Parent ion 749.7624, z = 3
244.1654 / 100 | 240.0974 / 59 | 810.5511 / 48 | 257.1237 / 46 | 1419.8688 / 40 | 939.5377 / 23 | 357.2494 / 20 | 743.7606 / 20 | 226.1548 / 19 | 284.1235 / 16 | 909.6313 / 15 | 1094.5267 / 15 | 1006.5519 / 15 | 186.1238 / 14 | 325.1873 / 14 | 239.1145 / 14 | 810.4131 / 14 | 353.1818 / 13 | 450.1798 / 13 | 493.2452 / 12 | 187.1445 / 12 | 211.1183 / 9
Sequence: QQISADGKPADLNVGGILILPK
Reliability: 90%
Lower-ranked matches: none
Theoretical neutral mass: 2246.2634 Da
Precursor mass error: +0.9 ppm
Intensity explained: 81%
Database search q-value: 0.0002
Protein: Cytochrome f (petA, A0T0R9)
Measured neutral mass: 2246.265 Da
Residues whose order the peaks leave open: S4-K8, P9-V14, G15-I19, P21-K22
Fragment annotation:
186.1238  int(GK)
226.1548  y2-H2O
239.1145  b2-H2O
240.0974  b2-NH3
244.1654  y2
257.1237  b2
284.1235  int(PAD)
353.1818  b3-NH3
357.2494  y3
743.7606  prec-H2O+++
810.4131  b8-H2O
810.5511  y8
939.5377  y19++
1419.8688  y14

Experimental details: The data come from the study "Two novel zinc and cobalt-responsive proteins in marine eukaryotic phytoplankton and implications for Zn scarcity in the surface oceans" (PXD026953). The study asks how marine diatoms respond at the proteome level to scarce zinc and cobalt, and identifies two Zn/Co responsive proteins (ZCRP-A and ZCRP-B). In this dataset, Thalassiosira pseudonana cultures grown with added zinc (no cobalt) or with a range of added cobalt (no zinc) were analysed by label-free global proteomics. Recorded for this sample: organism: Thalassiosira pseudonana; strain: CCMP1335; material: whole cells; treatment: zinc added (no cobalt); time: log phase; medium: EDTA-buffered trace metal seawater medium. Protease used: trypsin. Acquired on Q Exactive.